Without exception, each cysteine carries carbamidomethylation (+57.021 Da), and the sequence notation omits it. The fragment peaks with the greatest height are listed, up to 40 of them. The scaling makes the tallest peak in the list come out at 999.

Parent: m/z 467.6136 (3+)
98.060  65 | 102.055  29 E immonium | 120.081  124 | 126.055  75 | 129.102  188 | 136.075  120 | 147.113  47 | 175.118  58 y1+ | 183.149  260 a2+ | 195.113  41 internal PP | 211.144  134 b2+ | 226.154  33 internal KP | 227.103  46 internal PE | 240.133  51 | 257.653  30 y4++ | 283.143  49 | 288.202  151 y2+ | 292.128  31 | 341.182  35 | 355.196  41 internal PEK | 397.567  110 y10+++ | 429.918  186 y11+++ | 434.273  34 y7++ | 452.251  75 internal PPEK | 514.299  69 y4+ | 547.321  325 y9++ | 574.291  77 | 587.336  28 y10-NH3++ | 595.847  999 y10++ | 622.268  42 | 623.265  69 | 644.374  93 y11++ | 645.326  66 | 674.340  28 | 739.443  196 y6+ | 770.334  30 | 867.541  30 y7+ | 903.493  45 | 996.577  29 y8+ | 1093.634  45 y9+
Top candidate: LPPPEKPKPELR
Probability: 99%
Modified residues: none
Molecular formula: C65H109N17O17
Calculated monoisotopic mass: 1399.8187 Da
Matched intensity: 73%
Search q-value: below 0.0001
Observed mass: 1399.819 Da
Order not fixed by the main ion series: P7-K8, P9-E10

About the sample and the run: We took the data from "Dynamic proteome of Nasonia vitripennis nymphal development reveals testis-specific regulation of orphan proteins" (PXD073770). The origin of the sample is Nasonia vitripennis. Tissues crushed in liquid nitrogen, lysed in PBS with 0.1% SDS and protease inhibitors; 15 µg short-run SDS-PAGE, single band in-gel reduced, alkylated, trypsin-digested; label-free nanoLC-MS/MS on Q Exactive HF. Enzymatic digestion was performed using trypsin. Tandem mass spectra were obtained on Q Exactive HF.